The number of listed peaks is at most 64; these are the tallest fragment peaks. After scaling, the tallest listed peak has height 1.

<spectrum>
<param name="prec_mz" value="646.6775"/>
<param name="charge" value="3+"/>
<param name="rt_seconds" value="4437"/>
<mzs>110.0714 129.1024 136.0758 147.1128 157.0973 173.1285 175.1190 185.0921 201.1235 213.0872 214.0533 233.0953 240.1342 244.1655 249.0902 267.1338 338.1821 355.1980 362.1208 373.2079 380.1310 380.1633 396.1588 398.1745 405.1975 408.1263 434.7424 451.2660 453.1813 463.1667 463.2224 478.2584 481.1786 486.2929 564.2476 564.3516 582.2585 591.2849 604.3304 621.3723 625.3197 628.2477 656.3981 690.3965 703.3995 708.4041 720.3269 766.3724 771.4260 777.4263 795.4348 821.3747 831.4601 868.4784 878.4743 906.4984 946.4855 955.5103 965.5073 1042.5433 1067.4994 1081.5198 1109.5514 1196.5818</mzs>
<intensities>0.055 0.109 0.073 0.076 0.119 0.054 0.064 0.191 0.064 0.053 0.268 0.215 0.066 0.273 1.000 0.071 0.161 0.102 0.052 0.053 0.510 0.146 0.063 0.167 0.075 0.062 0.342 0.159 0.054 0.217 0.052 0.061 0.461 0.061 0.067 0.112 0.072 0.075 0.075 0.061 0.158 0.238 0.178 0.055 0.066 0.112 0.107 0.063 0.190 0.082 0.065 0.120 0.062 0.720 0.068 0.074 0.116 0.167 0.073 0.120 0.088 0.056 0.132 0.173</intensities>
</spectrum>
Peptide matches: {"LSHIIGSSTSSPDGLLEPK": "99%"}
Calculated mass: 1937.0106 Da | Explained intensity: 40% | Backbone bonds with an ion: 16 of 18 | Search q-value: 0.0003 | From protein: Putative transcription factor SEF1 (SEF1, P34228) | Residues: 573-591 | Species: Saccharomyces cerevisiae | Observed mass: 1937.011 Da | Residues the ladder does not order: L1-S2, G14-L15
Fragment annotation: y8 = 868.4784; y8++ = 434.7424; y2 = 244.1655; y7 = 771.4260; y6 = 656.3981; y9 = 955.5103; b3 = 338.1821; b4 = 451.2660; int. PDGLLE = 625.3197; y10 = 1042.5433; b7 = 708.4041; b5 = 564.3516; y1-H2O = 129.1024; y3-H2O = 355.1980; b8-H2O = 777.4263; y1 = 147.1128; b10-H2O = 965.5073; b9-H2O = 878.4743; b8 = 795.4348; b2 = 201.1235; y9++ = 478.2584; y4 = 486.2929; b6 = 621.3723; b7-H2O = 690.3965; imm(H) = 110.0714; a2 = 173.1285; y3 = 373.2079

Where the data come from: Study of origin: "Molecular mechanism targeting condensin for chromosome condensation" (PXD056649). Material from Saccharomyces cerevisiae was analysed. Recorded for this sample: material: recombinant full-length Sgo1 with condensin holo-complex; treatment: BS3 crosslinking; extract: gel band, GluC then trypsin digest. The enzyme used for digestion was trypsin. Tandem mass spectra were obtained on Orbitrap Fusion Lumos.